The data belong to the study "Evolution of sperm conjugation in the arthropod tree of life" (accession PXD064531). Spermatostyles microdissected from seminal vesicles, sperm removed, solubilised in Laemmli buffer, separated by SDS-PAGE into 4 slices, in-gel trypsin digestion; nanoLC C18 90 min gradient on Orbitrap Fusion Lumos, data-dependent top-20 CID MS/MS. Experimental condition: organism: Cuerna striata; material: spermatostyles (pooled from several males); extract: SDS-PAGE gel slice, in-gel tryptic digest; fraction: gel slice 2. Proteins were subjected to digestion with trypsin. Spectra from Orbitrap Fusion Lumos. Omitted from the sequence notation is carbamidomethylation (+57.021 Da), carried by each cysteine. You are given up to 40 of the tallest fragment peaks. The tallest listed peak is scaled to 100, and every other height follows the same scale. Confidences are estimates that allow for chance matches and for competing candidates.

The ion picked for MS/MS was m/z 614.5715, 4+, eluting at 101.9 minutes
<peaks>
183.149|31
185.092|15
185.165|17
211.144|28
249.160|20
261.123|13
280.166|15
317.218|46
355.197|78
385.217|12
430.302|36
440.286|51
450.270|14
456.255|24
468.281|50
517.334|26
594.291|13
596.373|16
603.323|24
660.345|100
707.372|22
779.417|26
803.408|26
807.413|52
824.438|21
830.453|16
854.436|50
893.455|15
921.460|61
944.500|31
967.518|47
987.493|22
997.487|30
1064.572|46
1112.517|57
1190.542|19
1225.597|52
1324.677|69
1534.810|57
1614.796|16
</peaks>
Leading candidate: RLDAFGFNPIVIDGHDVEELAK (prob. 99%)
Mods: none
Theoretical neutral mass: 2454.2543 Da
Error: +1.0 ppm
Bonds covered: 11 of 21
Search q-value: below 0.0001
Measured neutral mass: 2454.257 Da
Residues the ladder does not order: R1-D3, P9-I10, G14-H15, D16-K22
Peak annotations: 183.149 -> int. PI-CO, 211.144 -> int. PI, 385.217 -> b3, 456.255 -> b4, 603.323 -> b5, 660.345 -> b6, 779.417 -> a7, 803.408 -> y7, 807.413 -> b7, 893.455 -> a8, 921.460 -> b8, 997.487 -> y9, 1112.517 -> y10, 1225.597 -> y11, 1324.677 -> y12, 1534.810 -> y14
Further peaks fit a co-eluting peptide: YPLFLDFANK (2+), giving 261.123 -> b2, 707.372 -> y6, 854.436 -> y7, 967.518 -> y8, 1064.572 -> y9